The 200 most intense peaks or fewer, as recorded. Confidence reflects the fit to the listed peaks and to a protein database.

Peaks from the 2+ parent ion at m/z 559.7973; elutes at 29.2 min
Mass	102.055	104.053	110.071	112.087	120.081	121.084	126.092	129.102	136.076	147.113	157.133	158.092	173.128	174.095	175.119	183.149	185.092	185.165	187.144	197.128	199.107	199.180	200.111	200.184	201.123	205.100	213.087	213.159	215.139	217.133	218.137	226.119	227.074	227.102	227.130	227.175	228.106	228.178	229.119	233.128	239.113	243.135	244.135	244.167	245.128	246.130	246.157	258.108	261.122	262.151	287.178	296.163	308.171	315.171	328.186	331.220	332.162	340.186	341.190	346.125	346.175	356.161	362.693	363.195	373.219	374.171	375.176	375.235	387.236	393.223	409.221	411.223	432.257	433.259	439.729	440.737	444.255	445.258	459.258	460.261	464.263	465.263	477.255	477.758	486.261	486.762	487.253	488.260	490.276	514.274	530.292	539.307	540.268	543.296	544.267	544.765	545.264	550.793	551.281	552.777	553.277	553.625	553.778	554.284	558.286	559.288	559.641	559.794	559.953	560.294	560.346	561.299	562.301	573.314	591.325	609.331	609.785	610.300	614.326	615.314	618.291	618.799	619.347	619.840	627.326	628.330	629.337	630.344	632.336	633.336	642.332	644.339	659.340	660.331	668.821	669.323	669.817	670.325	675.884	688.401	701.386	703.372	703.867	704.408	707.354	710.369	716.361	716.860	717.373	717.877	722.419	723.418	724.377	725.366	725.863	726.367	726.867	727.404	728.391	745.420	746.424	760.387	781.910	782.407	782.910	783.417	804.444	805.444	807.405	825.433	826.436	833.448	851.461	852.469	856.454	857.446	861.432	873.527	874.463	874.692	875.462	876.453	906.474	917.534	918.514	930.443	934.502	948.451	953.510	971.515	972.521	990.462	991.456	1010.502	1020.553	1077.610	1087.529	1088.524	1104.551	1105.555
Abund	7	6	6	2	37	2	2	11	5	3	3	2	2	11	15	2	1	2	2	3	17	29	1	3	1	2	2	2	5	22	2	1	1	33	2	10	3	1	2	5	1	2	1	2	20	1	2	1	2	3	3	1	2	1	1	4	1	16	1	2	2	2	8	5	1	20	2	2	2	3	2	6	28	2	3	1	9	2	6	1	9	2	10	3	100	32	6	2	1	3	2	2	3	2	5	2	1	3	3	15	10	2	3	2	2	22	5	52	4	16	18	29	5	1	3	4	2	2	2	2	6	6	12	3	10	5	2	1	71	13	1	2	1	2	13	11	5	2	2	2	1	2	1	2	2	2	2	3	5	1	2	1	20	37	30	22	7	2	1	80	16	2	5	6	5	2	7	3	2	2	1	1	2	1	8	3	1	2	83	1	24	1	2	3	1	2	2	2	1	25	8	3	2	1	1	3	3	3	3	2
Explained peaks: 175.12 is y(1) +R, 262.15 is y(2) +S, 375.24 is y(3) +L, 432.26 is y(4) +G, 632.34 is y(6) +AE, 745.42 is y(7) +L, 874.46 is y(8) +E, 971.52 is y(9) +P, 486.26 is y(9)^2, 245.13 is b(2) +FP, 374.17 is b(3) +E, 487.25 is b(4) +L, 857.45 is b(8), 158.09 is y(1)-17, 544.27 is y(5)-17, 614.33 is y(6)-18, 615.31 is y(6)-17, 727.40 is y(7)-18, 728.39 is y(7)-17, 856.45 is y(8)-18, 953.51 is y(9)-18, 477.26 is y(9)-18^2, 356.16 is b(3)-18, 217.13 is a(2), 346.18 is a(3), 459.26 is a(4), 550.79 is precursor-18^2, 551.28 is precursor-17^2, 559.79 is precursor^2, 173.13 is int LS-28, 199.11 is int PE-28, 201.12 is int LS, 215.14 is int EL-28, 227.10 is int PE, 243.14 is int EL, 258.11 is int AEG, 340.19 is int PEL, 411.22 is int PELA, 540.27 is int PELAE, 102.06 is imm(E), 112.09 is imm(R-17), 120.08 is imm(F), 121.08 is imm(F) isotope, 200.11 is int PE-28 isotope, 218.14 is a(2) isotope, 228.11 is int PE isotope, 246.13 is b(2) isotope, 341.19 is int PEL isotope, 375.18 is b(3) isotope, 433.26 is y(4) isotope, 460.26 is a(4) isotope, 477.76 is y(9)-18^2 isotope, 486.76 is y(9)^2 isotope, 488.26 is b(4) isotope, 560.29 is precursor^2 isotope, 633.34 is y(6) isotope, 746.42 is y(7) isotope, 875.46 is y(8) isotope, 972.52 is y(9) isotope
Proposed peptide: FPELAEGLSR, 0.99
Modifications: none
Theoretical neutral mass: 1117.5768 Da
Explained intensity: 57%
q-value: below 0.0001
From protein: Arginine biosynthesis bifunctional protein ArgJ (argJ, B2UKZ7)
Protein positions: 136-145
Protein's organism: Akkermansia muciniphila
Observed mass: 1117.580 Da
Residues the ladder does not order: A5-E6

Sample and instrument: Source organism: Akkermansia muciniphila ATCC BAA-835. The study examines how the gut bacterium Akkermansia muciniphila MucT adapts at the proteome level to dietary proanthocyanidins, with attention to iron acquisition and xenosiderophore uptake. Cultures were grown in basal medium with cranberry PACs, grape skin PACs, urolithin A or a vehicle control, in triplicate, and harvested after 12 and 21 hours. Sample details: strain: MucT (ATCC BAA-835); material: cells; medium: basal medium; treatment: vehicle control; time: 12 h. Enzyme: trypsin. Mass spectrometer: Orbitrap Exploris 480. Fragmentation method: HCD.